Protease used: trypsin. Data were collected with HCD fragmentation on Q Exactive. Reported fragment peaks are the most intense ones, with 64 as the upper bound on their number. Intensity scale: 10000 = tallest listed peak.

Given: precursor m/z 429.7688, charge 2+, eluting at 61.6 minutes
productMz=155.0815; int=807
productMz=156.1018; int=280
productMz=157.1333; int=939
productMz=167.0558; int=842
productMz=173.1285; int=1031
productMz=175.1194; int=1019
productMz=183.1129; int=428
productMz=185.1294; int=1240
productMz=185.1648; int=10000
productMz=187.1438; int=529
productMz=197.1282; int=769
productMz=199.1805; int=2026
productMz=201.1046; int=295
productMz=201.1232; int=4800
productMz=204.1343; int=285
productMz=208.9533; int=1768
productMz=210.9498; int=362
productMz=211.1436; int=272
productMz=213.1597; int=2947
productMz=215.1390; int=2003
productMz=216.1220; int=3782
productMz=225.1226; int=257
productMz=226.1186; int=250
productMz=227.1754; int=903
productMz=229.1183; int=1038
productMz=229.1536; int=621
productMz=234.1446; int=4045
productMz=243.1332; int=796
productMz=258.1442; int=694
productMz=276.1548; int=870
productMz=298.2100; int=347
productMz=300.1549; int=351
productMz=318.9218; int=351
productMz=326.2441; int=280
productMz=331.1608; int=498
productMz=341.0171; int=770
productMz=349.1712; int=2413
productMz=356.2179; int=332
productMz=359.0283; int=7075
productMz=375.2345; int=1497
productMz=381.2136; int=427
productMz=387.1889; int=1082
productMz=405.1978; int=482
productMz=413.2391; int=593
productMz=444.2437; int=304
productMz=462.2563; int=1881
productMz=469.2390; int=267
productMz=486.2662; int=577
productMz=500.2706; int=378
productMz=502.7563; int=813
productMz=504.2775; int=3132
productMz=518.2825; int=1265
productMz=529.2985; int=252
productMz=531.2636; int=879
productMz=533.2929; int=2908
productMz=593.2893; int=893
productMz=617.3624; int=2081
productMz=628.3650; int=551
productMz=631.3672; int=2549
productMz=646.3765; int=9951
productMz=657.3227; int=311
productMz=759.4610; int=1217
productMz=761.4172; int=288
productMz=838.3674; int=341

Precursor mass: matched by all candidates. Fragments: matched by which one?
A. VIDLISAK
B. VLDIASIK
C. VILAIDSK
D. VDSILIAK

The peptide is VILAIDSK (C). Matched b and y ions by option: 3 for A, 3 for B, 8 for C and 1 for D.

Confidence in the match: very strong, 99%
Ion assignments: a2 185.1648, y6 646.3765, internal ID-28 201.1232, y2 234.1446, b2 213.1597, y5 533.2929, y3 349.1712, internal IL-28 199.1805, y4 462.2563, internal LA 185.1294, y7 759.4610, internal AIDS 387.1889, internal ID 229.1183, internal LA-28 157.1333, internal IL 227.1754, y5-18(2+) 258.1442, internal LAID 413.2391, y6-18 628.3650, y3-18 331.1608, internal AID 300.1549, internal ILA 298.2100, y4-18 444.2437, b3 326.2441